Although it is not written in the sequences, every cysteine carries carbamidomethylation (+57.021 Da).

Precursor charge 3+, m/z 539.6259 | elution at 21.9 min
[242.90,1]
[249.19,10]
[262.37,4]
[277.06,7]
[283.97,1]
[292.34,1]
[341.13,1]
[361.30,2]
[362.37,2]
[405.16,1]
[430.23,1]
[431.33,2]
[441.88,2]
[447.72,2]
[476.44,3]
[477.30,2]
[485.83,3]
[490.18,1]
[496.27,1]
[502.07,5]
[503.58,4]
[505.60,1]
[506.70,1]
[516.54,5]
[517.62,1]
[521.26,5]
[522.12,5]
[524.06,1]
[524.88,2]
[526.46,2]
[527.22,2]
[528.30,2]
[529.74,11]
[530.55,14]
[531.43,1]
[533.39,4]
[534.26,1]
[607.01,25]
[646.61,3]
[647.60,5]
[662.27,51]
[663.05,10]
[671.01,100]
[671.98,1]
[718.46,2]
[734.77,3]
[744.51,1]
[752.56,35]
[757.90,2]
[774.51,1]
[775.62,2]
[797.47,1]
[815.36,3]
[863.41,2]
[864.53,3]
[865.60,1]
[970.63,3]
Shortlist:
1. IYQNQPEVAEGIKK, probability 90%
Elemental formula: C72H117N19O23; Error: -0.7 ppm; Backbone bonds with an ion: 4 of 13; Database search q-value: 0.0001; Observed mass: 1615.856 Da; Residues whose order the peaks leave open: N4-Q5, P6-K14
Ions assigned: y(9) 970.63, y(9)++ 485.83, y(11)++ 607.01, y(12)++ 671.01, y(13)++ 752.56, b(2) 277.06, a(2) or y(7)+++ 249.19

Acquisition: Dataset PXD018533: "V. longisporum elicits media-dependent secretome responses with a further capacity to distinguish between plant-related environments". Taxon: Verticillium longisporum. Conditions of this sample: strain: Vl43; material: culture supernatant (exoproteome); medium: simulated xylem medium; time: 4 days in test medium after 4 days pre-culture. The peptides result from digestion with trypsin. Instrument: LTQ Orbitrap Velos (fragmentation by CID). Fragment masses are of low resolution, good to about 0.5 m/z.